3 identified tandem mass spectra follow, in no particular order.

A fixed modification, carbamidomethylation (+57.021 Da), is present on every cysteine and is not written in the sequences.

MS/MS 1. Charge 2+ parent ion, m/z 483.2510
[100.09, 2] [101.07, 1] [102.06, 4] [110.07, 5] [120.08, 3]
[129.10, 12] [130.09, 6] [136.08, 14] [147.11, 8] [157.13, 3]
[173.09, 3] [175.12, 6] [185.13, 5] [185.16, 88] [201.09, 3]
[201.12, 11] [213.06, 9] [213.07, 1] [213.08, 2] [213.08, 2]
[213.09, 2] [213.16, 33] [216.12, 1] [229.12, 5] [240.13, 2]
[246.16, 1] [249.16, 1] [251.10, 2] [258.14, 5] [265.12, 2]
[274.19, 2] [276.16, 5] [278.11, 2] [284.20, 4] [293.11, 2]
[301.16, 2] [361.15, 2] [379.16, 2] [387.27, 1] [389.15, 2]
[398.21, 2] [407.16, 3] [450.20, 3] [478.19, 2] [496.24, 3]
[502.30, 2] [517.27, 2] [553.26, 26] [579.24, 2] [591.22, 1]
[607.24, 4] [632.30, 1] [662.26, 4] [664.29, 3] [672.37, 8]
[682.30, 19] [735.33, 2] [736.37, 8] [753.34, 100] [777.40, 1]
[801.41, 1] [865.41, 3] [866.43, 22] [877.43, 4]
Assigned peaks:
- 147.11: y1
- 276.16: y2
- 496.24: y4
- 553.26: y5
- 682.30: y6
- 753.34: y7
- 866.43: y8
- 213.16: b2
- 284.20: b3
- 129.10: y1-H2O
- 130.09: y1-NH3
- 258.14: y2-H2O
- 664.29: y6-H2O
- 735.33: y7-H2O
- 185.16: a2
- 157.13: internal-LA-CO
- 173.09: internal-AE-CO
- 185.13: internal-LA
- 201.09: internal-AE
- 265.12: internal-YE-CO
- 278.11: internal-GGY
- 293.11: internal-YE
- 407.16: internal-EGGY
- 102.06: immonium E
- 136.08: immonium Y
Interpretation: VLAEGGYEK
Estimated probability: 98%
PTMs: none
Calculated mass: 964.4866 Da
Explained intensity: 76%
Bond coverage: 7 of 8
Observed mass: 964.487 Da
Order taken from the database: G6-Y7

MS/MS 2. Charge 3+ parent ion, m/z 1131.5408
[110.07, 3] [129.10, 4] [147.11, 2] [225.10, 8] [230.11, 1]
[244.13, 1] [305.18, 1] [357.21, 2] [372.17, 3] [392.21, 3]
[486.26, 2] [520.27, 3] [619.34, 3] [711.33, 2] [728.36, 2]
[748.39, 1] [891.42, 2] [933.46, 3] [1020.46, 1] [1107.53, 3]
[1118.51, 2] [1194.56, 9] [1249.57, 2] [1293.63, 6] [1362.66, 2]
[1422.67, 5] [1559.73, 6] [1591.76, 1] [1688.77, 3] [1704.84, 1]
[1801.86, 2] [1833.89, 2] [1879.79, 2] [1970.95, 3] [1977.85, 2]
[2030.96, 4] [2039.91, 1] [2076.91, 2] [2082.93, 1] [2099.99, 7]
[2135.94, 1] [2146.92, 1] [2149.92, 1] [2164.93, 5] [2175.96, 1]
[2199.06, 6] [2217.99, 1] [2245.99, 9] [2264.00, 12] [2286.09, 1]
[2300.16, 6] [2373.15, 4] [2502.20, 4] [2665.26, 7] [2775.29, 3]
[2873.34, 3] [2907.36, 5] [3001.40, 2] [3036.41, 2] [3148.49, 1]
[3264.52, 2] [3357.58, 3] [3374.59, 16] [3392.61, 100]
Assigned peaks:
- 147.11: y1
- 305.18: y3
- 392.21: y4
- 520.27: y5
- 619.34: y6
- 748.39: y7
- 933.46: y9
- 1107.53: y11
- 1194.56: y12
- 1293.63: y13
- 1422.67: y14
- 1559.73: y15
- 1688.77: y16
- 1801.86: y17
- 2030.96: y19
- 2502.20: y23
- 2665.26: y24
- 2907.36: y26
- 3036.41: y27
- 3264.52: y29
- 244.13: b2
- 357.21: b3
- 486.26: b4
- 728.36: b6
- 891.42: b7
- 1020.46: b8
- 1249.57: b10
- 1362.66: b11
- 1591.76: b13
- 1704.84: b14
- 1833.89: b15
- 1970.95: b16
- 2099.99: b17
- 2199.06: b18
- 2286.09: b19
- 2873.34: b25
- 3001.40: b26
- 129.10: y1-H2O
- 2775.29: y25-H2O
- 711.33: b6-NH3
- 3392.61: precursor
- 230.11: internal-TQ
- 110.07: immonium H
Interpretation: KDIENQYETQITQIEHEVSSSGQEVQSSAK
Estimated probability: 99%
PTMs: none
Calculated mass: 3391.6016 Da
Explained intensity: 73%
Bond coverage: 23 of 29
From protein: Keratin, type I cytoskeletal 9 (KRT9, P35527)
Observed mass: 3391.601 Da
Order taken from the database: N5-Q6, T9-Q10, T12-Q13, G22-Q23, S28-A29

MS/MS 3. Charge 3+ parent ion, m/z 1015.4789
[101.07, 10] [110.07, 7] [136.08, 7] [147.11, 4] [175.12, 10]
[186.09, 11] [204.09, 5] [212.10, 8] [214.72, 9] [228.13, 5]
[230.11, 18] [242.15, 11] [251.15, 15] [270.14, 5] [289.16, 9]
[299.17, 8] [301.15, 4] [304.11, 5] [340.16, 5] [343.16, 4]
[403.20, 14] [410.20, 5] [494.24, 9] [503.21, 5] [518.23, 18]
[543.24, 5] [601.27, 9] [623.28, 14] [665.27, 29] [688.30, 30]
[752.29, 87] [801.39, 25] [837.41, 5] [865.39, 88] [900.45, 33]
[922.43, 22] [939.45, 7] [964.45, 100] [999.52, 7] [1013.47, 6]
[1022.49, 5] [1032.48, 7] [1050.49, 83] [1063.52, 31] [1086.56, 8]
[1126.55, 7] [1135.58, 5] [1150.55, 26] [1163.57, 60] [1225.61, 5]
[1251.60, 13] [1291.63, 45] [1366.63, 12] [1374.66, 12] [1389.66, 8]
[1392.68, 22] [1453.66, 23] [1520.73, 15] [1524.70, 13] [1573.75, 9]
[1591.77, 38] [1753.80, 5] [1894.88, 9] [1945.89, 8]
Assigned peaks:
- 175.12: y1
- 289.16: y2
- 403.20: y3
- 518.23: y4
- 665.27: y5
- 752.29: y6
- 865.39: y7
- 964.45: y8
- 1063.52: y9
- 1150.55: y10
- 1251.60: y11
- 1366.63: y12
- 1453.66: y13
- 1524.70: y14
- 1753.80: y16
- 251.15: b2
- 494.24: b4
- 623.28: b5
- 922.43: b8
- 1050.49: b9
- 1163.57: b10
- 1291.63: b11
- 1392.68: b12
- 1520.73: b13
- 1591.77: b14
- 1894.88: b17
- 601.27: y5-CH4SO
- 688.30: y6-CH4SO
- 801.39: y7-CH4SO
- 900.45: y8-CH4SO
- 999.52: y9-CH4SO
- 1086.56: y10-CH4SO
- 1389.66: y13-CH4SO
- 1032.48: b9-H2O
- 1374.66: b12-H2O
- 1573.75: b14-H2O
- 1022.49: a9
- 1135.58: a10
- 186.09: internal-GQ
- 212.10: internal-QT-H2O
- 228.13: internal-LN
- 230.11: internal-QT
- 242.15: internal-QL
- 299.17: internal-LGQ
- 301.15: internal-TQA
- 304.11: internal-SDT
- 101.07: immonium Q
- 110.07: immonium H
Interpretation: HLNEEELGQLQTQASDTSVVLSM[Oxidation]DNNR
Estimated probability: 99%
PTMs: oxidation on M23
Calculated mass: 3043.4153 Da
Explained intensity: 92%
Bond coverage: 22 of 26
Observed mass: 3043.415 Da
Order taken from the database: H1-L2, N3-E4, E6-G8

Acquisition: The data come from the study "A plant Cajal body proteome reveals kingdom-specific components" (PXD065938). Sample origin: Nicotiana benthamiana. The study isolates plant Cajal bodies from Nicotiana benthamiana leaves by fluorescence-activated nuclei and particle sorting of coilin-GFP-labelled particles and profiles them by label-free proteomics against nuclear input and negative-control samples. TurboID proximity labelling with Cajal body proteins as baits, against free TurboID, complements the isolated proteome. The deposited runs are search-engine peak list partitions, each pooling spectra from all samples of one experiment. Formaldehyde-fixed leaves; FANS then FAPS of CoilinA-GFP particles, ultracentrifugation; or TurboID biotin labelling with streptavidin enrichment. SDS-PAGE in-gel digestion, C18 StageTips; nanoLC-MS/MS on Exploris 480 (top20 HCD) or Q Exactive HF (top7). Proteins were subjected to digestion with trypsin. These are deconvoluted peaks, so an ion of higher charge, the precursor included, can appear at its 1+ m/z.